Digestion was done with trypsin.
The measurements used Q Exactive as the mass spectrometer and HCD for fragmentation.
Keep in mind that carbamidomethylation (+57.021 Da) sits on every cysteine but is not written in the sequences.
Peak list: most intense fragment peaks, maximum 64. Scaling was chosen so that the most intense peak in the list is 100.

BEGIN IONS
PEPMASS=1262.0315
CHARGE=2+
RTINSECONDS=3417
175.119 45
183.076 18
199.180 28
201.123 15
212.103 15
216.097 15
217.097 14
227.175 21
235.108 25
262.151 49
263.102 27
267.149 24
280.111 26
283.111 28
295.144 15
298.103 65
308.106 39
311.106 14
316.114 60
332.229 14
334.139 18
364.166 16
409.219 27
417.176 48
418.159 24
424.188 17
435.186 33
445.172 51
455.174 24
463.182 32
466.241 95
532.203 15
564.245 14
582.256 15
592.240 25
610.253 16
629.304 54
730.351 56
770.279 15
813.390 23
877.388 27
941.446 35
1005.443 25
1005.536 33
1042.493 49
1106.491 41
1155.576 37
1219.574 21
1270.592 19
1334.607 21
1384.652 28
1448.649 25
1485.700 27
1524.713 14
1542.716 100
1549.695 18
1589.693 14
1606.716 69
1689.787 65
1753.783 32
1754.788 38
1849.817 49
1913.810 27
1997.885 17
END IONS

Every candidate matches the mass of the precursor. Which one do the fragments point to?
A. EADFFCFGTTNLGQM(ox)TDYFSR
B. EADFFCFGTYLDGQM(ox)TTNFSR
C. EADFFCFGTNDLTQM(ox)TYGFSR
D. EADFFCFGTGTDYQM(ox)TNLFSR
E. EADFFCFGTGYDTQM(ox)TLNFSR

C, that is, EADFFCFGTNDLTQM(ox)TYGFSR. Tally of matched b and y ions: 13 for A, 13 for B, 20 for C, 13 for D and 13 for E.

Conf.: secure
Labelled peaks: y1 175.119 | y2 262.151 | y3 409.219 | y4 466.241 | y5 629.304 | y6 730.351 | y7 877.388 | y8 1005.443 | y9 1106.491 | y10 1219.574 | y11 1334.607 | y12 1448.649 | y13 1549.695 | y14 1606.716 | y15 1753.783 | y16 1913.810 | b3 316.114 | b4 463.182 | b5 610.253 | b6 770.279 | y7-CH4SO 813.390 | y8-CH4SO 941.446 | y9-CH4SO 1042.493 | y10-CH4SO 1155.576 | y12-CH4SO 1384.652 | y13-CH4SO 1485.700 | y14-CH4SO 1542.716 | y14-NH3 1589.693 | y15-CH4SO 1689.787 | y16-CH4SO 1849.817 | b2-H2O 183.076 | b3-H2O 298.103 | b4-H2O 445.172 | b5-H2O 592.240 | a4 435.186 | a5 582.256 | internal TN 216.097 | internal FS-H2O 217.097 | internal FS 235.108 | internal DF 263.102 | internal FF-CO 267.149 | internal FC-CO 280.111 | internal FF 295.144 | internal FC 308.106 | internal ADF 334.139 | internal FFC 455.174 | y15+i 1754.788